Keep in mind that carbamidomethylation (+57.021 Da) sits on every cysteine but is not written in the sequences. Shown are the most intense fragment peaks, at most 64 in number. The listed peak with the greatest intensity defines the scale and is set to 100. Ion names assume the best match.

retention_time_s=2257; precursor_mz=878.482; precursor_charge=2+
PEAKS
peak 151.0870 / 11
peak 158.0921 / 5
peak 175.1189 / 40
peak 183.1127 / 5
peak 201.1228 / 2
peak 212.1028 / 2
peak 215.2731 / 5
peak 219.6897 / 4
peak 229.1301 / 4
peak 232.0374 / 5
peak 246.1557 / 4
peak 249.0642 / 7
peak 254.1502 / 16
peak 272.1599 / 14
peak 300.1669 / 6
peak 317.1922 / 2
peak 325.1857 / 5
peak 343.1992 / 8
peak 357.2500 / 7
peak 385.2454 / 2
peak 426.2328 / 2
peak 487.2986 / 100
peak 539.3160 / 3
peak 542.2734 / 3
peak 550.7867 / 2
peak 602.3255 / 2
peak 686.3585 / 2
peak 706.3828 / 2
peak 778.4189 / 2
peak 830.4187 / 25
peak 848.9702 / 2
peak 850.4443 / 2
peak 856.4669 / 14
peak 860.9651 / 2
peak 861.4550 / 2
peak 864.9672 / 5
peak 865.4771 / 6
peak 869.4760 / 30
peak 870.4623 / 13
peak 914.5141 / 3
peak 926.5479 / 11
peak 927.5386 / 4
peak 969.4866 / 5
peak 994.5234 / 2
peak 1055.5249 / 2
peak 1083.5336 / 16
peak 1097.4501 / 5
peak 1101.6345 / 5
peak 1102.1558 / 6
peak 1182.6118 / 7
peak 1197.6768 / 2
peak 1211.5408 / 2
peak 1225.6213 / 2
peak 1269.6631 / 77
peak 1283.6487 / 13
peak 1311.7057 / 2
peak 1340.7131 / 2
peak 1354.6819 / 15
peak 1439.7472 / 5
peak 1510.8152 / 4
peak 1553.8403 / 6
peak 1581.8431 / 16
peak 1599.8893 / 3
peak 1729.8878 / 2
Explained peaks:
175.1189  y1
246.1557  y2
317.1922  y3
487.2986  y5
602.3255  y6
830.4187  y8
550.7867  y10(2+)
686.3585  y13(2+)
778.4189  y15(2+)
201.1228  b2
272.1599  b3
385.2454  b4
926.5479  b9
1269.6631  b12
1340.7131  b13
1439.7472  b14
1510.8152  b15
1581.8431  b16
158.0921  y1-NH3
229.1301  y2-NH3
300.1669  y3-NH3
969.4866  y9-NH3
1083.5336  y10-NH3
542.2734  y10-NH3(2+)
1182.6118  y11-NH3
1283.6487  y12-NH3
1354.6819  y13-NH3
183.1127  b2-H2O
254.1502  b3-H2O
539.3160  b6-H2O
357.2500  a4
1553.8403  a16
869.4760  precursor-H2O(2+)
343.1992  int SAIA
Shortlist:
* LSAIATVNRPMDAVAAR: 0.99
Mods: none | Calculated mass: 1754.9461 Da | Bonds covered: 11 of 16 | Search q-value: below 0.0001 | From protein: Ferredoxin reductase (FRAAL3171, Q0RKZ0) | Precursor neutral mass: 1754.949 Da | Order not fixed by the main ion series: L1-S2, A5-V7, N8-R9, P10-M11

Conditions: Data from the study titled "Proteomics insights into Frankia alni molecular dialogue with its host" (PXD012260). The origin of the sample is Frankia alni ACN14a. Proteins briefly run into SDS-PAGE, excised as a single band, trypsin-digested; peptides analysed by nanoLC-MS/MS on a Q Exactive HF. Proteolysis: trypsin.